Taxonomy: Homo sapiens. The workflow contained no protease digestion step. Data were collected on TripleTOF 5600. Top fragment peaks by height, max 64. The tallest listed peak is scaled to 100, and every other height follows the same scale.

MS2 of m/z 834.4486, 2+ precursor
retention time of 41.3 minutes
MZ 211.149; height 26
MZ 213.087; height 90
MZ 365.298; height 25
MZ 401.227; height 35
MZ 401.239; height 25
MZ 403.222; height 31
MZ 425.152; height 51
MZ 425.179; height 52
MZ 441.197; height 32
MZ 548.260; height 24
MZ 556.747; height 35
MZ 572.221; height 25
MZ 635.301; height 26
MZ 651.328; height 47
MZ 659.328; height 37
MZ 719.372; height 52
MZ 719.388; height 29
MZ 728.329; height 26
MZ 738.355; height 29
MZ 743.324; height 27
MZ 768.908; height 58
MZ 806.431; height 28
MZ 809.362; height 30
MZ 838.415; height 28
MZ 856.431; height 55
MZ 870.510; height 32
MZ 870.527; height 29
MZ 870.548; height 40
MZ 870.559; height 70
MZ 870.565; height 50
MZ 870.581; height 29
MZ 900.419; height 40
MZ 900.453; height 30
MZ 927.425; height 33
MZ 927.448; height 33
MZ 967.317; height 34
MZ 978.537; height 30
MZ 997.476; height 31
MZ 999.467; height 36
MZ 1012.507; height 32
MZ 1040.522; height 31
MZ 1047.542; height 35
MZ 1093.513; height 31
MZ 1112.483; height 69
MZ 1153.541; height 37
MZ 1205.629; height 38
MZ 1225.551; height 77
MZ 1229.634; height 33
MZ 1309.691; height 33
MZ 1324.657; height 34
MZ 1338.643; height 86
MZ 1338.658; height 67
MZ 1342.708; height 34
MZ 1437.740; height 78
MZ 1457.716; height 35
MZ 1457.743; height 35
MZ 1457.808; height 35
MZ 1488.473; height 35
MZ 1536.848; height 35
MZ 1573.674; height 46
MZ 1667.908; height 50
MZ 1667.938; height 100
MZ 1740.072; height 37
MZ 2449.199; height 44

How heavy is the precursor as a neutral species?
It is 1666.883 Da, since (m/z − 1.00728) × 2 gives that value.

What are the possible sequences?
1. LPDLDEDGVRDLVVL, probability 99%

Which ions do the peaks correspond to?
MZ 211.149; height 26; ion b(2)
MZ 213.087; height 90; ion ?
MZ 365.298; height 25; ion ?
MZ 401.227; height 35; ion ?
MZ 401.239; height 25; ion ?
MZ 403.222; height 31; ion ?
MZ 425.152; height 51; ion ?
MZ 425.179; height 52; ion ?
MZ 441.197; height 32; ion int(PDLD)
MZ 548.260; height 24; ion ?
MZ 556.747; height 35; ion ?
MZ 572.221; height 25; ion ?
MZ 635.301; height 26; ion ?
MZ 651.328; height 47; ion ?
MZ 659.328; height 37; ion ?
MZ 719.372; height 52; ion b(13)(2+)
MZ 719.388; height 29; ion ?
MZ 728.329; height 26; ion ?
MZ 738.355; height 29; ion ?
MZ 743.324; height 27; ion ?
MZ 768.908; height 58; ion b(14)(2+)
MZ 806.431; height 28; ion ?
MZ 809.362; height 30; ion ?
MZ 838.415; height 28; ion ?
MZ 856.431; height 55; ion ?
MZ 870.510; height 32; ion ?
MZ 870.527; height 29; ion ?
MZ 870.548; height 40; ion y(8)
MZ 870.559; height 70; ion ?
MZ 870.565; height 50; ion ?
MZ 870.581; height 29; ion ?
MZ 900.419; height 40; ion ?
MZ 900.453; height 30; ion ?
MZ 927.425; height 33; ion ?
MZ 927.448; height 33; ion ?
MZ 967.317; height 34; ion ?
MZ 978.537; height 30; ion ?
MZ 997.476; height 31; ion ?
MZ 999.467; height 36; ion ?
MZ 1012.507; height 32; ion ?
MZ 1040.522; height 31; ion ?
MZ 1047.542; height 35; ion ?
MZ 1093.513; height 31; ion b(10)-17
MZ 1112.483; height 69; ion ?
MZ 1153.541; height 37; ion ?
MZ 1205.629; height 38; ion ?
MZ 1225.551; height 77; ion b(11)
MZ 1229.634; height 33; ion y(11)
MZ 1309.691; height 33; ion ?
MZ 1324.657; height 34; ion ?
MZ 1338.643; height 86; ion ?
MZ 1338.658; height 67; ion b(12)
MZ 1342.708; height 34; ion y(12)
MZ 1437.740; height 78; ion b(13)
MZ 1457.716; height 35; ion ?
MZ 1457.743; height 35; ion y(13)
MZ 1457.808; height 35; ion ?
MZ 1488.473; height 35; ion ?
MZ 1536.848; height 35; ion b(14)
MZ 1573.674; height 46; ion ?
MZ 1667.908; height 50; ion precursor
MZ 1667.938; height 100; ion ?
MZ 1740.072; height 37; ion ?
MZ 2449.199; height 44; ion ?

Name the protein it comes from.
Protein FAM234B (FAM234B, A2RU67), residues 264 to 278.

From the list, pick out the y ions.
y8, y11, y12 and y13.

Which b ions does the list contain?
b2, b11, b12, b13 and b14.

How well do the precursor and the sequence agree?
Against the calculated m/z of 834.4462, the error is +2.9 ppm.